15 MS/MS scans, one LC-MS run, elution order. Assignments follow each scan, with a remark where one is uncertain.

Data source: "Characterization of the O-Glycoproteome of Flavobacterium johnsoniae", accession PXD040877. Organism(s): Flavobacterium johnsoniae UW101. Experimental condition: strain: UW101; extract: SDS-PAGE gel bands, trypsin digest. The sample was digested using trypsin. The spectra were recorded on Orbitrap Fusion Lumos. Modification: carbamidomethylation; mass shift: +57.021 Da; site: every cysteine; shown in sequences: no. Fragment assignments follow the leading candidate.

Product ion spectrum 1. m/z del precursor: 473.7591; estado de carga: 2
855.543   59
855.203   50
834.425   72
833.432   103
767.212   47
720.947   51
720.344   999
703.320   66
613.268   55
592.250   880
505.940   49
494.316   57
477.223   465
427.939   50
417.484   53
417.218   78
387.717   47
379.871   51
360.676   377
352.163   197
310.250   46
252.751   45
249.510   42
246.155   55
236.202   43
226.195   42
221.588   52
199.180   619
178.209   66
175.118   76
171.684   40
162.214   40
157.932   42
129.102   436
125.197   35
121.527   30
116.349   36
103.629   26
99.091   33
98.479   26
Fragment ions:
175.118	y1
246.155	y2
477.223	y4
592.250	y5
720.344	y6
360.676	y6 2+
833.432	y7
417.218	y7 2+
703.320	y6-NH3
352.163	y6-NH3 2+
199.180	a2
Peptide: IIKDACAR
Match probability: 0.99
Mods: only the fixed ones; Protein's organism: Flavobacterium johnsoniae

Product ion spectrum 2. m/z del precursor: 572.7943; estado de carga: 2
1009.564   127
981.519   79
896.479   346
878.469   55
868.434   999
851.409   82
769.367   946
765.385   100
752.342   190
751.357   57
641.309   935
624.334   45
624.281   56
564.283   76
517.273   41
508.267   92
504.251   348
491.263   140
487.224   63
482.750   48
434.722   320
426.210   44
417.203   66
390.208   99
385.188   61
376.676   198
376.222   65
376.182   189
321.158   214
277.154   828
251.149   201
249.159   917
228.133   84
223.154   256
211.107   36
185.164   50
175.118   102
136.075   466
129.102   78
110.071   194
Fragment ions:
175.118	y1
390.208	y3
504.251	y4
641.309	y5
321.158	y5 2+
769.367	y6
385.188	y6 2+
868.434	y7
434.722	y7 2+
981.519	y8
491.263	y8 2+
277.154	b2
376.222	b3
487.224	y4-NH3
624.281	y5-NH3
751.357	y6-H2O
752.342	y6-NH3
376.182	y6-H2O 2+
376.676	y6-NH3 2+
851.409	y7-NH3
426.210	y7-NH3 2+
482.750	y8-NH3 2+
249.159	a2
564.283	precursor-NH3 2+
228.133	internal VQ
110.071	H immonium
136.075	Y immonium
Peptide: YLVQHNTNR
Match probability: 0.99
Mods: none; Protein's organism: Flavobacterium johnsoniae

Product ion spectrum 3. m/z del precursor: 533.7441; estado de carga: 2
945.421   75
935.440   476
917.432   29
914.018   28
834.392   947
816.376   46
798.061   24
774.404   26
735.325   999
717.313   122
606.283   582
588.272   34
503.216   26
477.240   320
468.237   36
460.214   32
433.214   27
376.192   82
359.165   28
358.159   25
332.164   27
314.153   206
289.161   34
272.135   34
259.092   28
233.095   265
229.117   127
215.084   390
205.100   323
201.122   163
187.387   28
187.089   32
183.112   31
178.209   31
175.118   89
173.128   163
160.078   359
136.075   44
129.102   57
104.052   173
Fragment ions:
175.118	y1
289.161	y2
376.192	y3
477.240	y4
606.283	y5
735.325	y6
834.392	y7
935.440	y8
233.095	b2
332.164	b3
272.135	y2-NH3
359.165	y3-NH3
460.214	y4-NH3
588.272	y5-H2O
717.313	y6-H2O
816.376	y7-H2O
917.432	y8-H2O
215.084	b2-H2O
314.153	b3-H2O
205.100	a2
173.128	internal TV-CO
183.112	internal TV-H2O
201.122	internal TV
229.117	internal VE
259.092	internal EE
358.159	internal VEE
104.052	M immonium
Peptide: MTVEETSNR
Match probability: 0.99
Mods: none; Protein's organism: Flavobacterium johnsoniae

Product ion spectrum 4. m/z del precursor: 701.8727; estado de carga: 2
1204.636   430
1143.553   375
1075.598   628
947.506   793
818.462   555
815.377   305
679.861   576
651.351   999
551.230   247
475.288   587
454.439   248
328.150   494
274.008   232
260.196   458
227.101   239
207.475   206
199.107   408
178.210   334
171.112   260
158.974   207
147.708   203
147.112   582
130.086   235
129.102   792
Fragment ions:
147.112	y1
260.196	y2
475.288	y4
818.462	y7
947.506	y8
1075.598	y9
1204.636	y10
651.351	y11 2+
199.107	b2
328.150	b3
815.377	b7
1143.553	b10
129.102	y1-H2O
130.086	y1-NH3
171.112	a2
227.101	internal PE
Peptide: TPEKETELSQLK
Match probability: 0.99
Mods: none; Protein's organism: Flavobacterium johnsoniae

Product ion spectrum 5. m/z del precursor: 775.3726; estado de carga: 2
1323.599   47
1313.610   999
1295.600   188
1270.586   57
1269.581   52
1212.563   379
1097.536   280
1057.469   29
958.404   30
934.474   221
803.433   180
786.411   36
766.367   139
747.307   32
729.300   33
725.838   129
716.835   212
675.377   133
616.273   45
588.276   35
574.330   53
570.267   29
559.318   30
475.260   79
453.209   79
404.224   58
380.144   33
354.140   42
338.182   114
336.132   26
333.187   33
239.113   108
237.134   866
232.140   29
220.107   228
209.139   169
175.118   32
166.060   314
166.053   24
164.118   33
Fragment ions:
175.118	y1
232.140	y2
333.187	y3
404.224	y4
475.260	y5
574.330	y6
675.377	y7
803.433	y8
934.474	y9
1097.536	y10
1212.563	y11
1313.610	y12
725.838	y13 2+
237.134	b2
338.182	b3
453.209	b4
616.273	b5
747.307	b6
786.411	y8-NH3
1295.600	y12-H2O
716.835	y13-H2O 2+
729.300	b6-H2O
958.404	b8-H2O
1057.469	b9-H2O
209.139	a2
588.276	a5
766.367	precursor-H2O 2+
239.113	internal HT
336.132	internal HTD-H2O
354.140	internal HTD
380.144	internal TDY
Peptide: VHTDYMQTVAATGR
Match probability: 0.99
Mods: none; Protein's organism: Flavobacterium johnsoniae

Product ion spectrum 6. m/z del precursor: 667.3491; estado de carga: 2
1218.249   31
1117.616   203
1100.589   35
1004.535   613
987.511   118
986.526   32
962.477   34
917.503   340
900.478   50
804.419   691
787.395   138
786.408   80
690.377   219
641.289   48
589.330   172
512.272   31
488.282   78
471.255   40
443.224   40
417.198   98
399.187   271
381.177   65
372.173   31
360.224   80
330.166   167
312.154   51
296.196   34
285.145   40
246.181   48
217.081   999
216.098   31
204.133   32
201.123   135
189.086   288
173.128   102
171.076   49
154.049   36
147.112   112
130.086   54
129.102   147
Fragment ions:
147.112	y1
246.181	y2
360.224	y3
488.282	y4
589.330	y5
690.377	y6
804.419	y7
917.503	y8
1004.535	y9
1117.616	y10
217.081	b2
330.166	b3
417.198	b4
129.102	y1-H2O
130.086	y1-NH3
471.255	y4-NH3
786.408	y7-H2O
787.395	y7-NH3
900.478	y8-NH3
986.526	y9-H2O
987.511	y9-NH3
1100.589	y10-NH3
312.154	b3-H2O
399.187	b4-H2O
512.272	b5-H2O
189.086	a2
173.128	internal LS-CO
201.123	internal LS
216.098	internal NT
443.224	internal TQNV
Peptide: SELSINTTQNVK
Match probability: 0.99
Mods: none; Protein's organism: Flavobacterium johnsoniae

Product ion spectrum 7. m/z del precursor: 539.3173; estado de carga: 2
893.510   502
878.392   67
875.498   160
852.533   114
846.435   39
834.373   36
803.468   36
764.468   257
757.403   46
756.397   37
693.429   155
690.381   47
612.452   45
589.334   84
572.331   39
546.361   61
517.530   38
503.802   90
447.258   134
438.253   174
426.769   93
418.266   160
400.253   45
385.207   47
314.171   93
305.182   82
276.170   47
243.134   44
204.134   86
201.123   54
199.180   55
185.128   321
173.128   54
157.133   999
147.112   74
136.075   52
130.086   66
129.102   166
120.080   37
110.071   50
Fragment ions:
147.112	y1
204.134	y2
305.182	y3
418.266	y4
546.361	y5
693.429	y6
764.468	y7
893.510	y8
447.258	y8 2+
503.802	y9 2+
185.128	b2
314.171	b3
385.207	b4
129.102	y1-H2O
130.086	y1-NH3
400.253	y4-H2O
875.498	y8-H2O
438.253	y8-H2O 2+
157.133	a2
243.134	internal IE
276.170	internal FK
120.080	F immonium
Peptide: AIEAFKLTGK
Match probability: 0.99
Mods: none; Protein's organism: Flavobacterium johnsoniae

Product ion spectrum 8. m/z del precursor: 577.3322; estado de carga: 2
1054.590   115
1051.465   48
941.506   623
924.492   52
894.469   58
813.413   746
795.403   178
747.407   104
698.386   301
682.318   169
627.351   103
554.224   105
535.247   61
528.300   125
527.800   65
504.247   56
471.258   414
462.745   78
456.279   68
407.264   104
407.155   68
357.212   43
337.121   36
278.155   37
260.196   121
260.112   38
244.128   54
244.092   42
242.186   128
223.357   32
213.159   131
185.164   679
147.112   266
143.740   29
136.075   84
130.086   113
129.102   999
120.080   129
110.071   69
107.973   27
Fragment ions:
147.112	y1
260.196	y2
407.264	y3
627.351	y5
698.386	y6
813.413	y7
941.506	y8
471.258	y8 2+
1054.590	y9
527.800	y9 2+
213.159	b2
456.279	b4
747.407	b7
894.469	b8
129.102	y1-H2O
130.086	y1-NH3
242.186	y2-H2O
795.403	y7-H2O
462.745	y8-NH3 2+
185.164	a2
244.092	internal DAG
244.128	internal KD
357.212	internal LKD
407.155	internal DAGY
120.080	F immonium
136.075	Y immonium
Peptide: VLKDAGYFIK
Match probability: 0.99
Mods: none; Protein's organism: Flavobacterium johnsoniae

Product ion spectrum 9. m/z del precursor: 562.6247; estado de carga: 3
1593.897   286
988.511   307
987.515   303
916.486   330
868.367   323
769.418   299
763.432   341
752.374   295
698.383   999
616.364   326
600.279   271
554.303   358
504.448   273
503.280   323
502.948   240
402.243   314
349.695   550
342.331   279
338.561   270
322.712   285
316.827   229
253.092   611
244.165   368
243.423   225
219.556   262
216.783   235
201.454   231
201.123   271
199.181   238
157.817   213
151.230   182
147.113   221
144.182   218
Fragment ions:
147.113	y1
244.165	y2
698.383	y6
349.695	y6 2+
769.418	y7
916.486	y8
987.515	y9
253.092	b2
600.279	b5
752.374	b7-H2O
201.123	internal SI
988.511	y9 M+1
Peptide: DHSIFVAFAPKDNPK
Match probability: 0.99
Mods: none; Protein's organism: Flavobacterium johnsoniae

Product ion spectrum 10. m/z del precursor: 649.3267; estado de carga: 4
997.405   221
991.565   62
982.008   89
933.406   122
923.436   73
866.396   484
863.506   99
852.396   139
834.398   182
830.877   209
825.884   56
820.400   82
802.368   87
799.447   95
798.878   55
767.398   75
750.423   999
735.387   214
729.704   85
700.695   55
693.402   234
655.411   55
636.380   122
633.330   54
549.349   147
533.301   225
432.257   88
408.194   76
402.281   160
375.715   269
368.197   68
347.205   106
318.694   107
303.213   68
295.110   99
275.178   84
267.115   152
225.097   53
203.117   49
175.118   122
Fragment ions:
175.118	y1
303.213	y2
402.281	y3
549.349	y4
275.178	y4 2+
636.380	y5
318.694	y5 2+
693.402	y6
347.205	y6 2+
750.423	y7
375.715	y7 2+
863.506	y8
432.257	y8 2+
991.565	y10
799.447	y15 2+
533.301	y15 3+
982.008	y18 2+
700.695	y19 3+
729.704	y20 3+
767.398	y21 3+
295.110	b2
408.194	b3
997.405	b8
802.368	b13 2+
830.877	b14 2+
866.396	b15 2+
933.406	b8-CH4SO
267.115	a2
633.330	precursor-CH4SO 4+
225.097	internal SH
Peptide: M(ox)FLSHSYDHRVVDGALGGSFVKR
Match probability: 0.99
Mods: oxidation on M1; Protein's organism: Flavobacterium johnsoniae

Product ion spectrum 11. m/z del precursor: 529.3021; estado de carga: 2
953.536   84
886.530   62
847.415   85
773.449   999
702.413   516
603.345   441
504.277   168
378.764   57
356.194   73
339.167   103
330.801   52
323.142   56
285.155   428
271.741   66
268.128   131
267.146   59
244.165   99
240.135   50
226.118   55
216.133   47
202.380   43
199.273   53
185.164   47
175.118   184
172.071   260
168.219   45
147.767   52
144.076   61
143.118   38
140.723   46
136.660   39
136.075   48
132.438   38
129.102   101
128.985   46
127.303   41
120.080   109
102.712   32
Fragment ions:
175.118	y1
504.277	y4
603.345	y5
702.413	y6
773.449	y7
886.530	y8
172.071	b2
285.155	b3
356.194	b4
267.146	b3-H2O
268.128	b3-NH3
339.167	b4-NH3
144.076	a2
Peptide: NGLAVVSIER
Match probability: 0.99
Mods: none; Protein's organism: Flavobacterium johnsoniae

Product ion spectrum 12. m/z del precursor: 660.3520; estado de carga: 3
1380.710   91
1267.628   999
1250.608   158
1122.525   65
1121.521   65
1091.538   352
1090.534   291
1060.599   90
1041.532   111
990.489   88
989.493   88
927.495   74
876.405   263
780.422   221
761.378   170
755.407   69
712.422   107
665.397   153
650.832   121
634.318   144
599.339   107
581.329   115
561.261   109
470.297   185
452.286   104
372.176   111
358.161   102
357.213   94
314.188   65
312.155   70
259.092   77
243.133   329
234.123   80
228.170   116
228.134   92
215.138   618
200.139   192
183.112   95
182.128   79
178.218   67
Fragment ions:
665.397	y5
780.422	y6
927.495	y7
1041.532	y8
1267.628	y10
634.318	y10 2+
1380.710	y11
243.133	b2
372.176	b3
599.339	b5
712.422	b6
1250.608	y10-NH3
581.329	b5-H2O
215.138	a2
228.170	internal VK
259.092	internal EE
357.213	internal EVK
358.161	internal EEV
470.297	internal EVKI
Peptide: LEEVKIPENFDYNKIK
Match probability: 0.99
Mods: none; Protein's organism: Flavobacterium johnsoniae
Likely co-fragmented peptide: QVTIDSLAEADR, charge 2, m/z 659.33; its peaks: b2 228.134, y5 561.261, y7 761.378, y8 876.405, y9 989.493, y10 1090.534

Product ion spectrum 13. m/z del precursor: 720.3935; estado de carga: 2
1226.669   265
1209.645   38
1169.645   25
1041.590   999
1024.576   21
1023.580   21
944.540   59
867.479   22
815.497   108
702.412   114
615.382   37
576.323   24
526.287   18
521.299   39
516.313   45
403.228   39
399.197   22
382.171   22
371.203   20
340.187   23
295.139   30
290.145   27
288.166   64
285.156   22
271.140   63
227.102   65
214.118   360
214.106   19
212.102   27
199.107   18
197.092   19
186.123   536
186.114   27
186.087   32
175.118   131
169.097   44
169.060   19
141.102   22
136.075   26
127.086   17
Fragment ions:
175.118	y1
290.145	y2
403.228	y3
516.313	y4
615.382	y5
702.412	y6
815.497	y7
944.540	y8
1041.590	y9
521.299	y9 2+
1169.645	y10
1226.669	y11
214.118	b2
271.140	b3
399.197	b4
1023.580	y9-H2O
576.323	y10-H2O 2+
1209.645	y11-NH3
197.092	b2-NH3
382.171	b4-NH3
186.123	a2
371.203	a4
186.087	internal GQ
199.107	internal PE-CO
227.102	internal PE
285.156	internal VGQ
340.187	internal PEI
526.287	internal PEISV
1024.576	y9-H2O M+1
Peptide: NVGQPEISVILDR
Match probability: 0.99
Mods: none; Protein's organism: Flavobacterium johnsoniae

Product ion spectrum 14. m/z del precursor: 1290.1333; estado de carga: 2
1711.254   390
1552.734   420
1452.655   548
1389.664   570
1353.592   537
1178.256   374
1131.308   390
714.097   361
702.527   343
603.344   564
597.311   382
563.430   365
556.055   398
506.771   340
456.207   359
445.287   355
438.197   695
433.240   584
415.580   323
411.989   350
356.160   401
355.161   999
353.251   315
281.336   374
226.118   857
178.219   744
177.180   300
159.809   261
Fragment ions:
433.240	y4
603.344	y6
1353.592	y13
1452.655	y14
Peptide: AIQPQETLFVVDSM(ox)TGQDAVNTAK
Match probability: 0.60
Alternatives: anything else 0.40

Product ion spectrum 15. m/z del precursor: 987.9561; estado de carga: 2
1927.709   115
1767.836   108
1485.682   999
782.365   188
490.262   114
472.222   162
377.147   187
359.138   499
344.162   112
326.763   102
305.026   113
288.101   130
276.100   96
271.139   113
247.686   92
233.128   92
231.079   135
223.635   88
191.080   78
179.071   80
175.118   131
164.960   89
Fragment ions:
175.118	y1
490.262	y4
782.365	y6
276.100	b3
377.147	b4
359.138	b4-H2O
472.222	b5-H2O
Peptide: AGM(ox)TIPYLNTDYELSDR
Match probability: 0.90
Mods: oxidation on M3; Protein's organism: Flavobacterium johnsoniae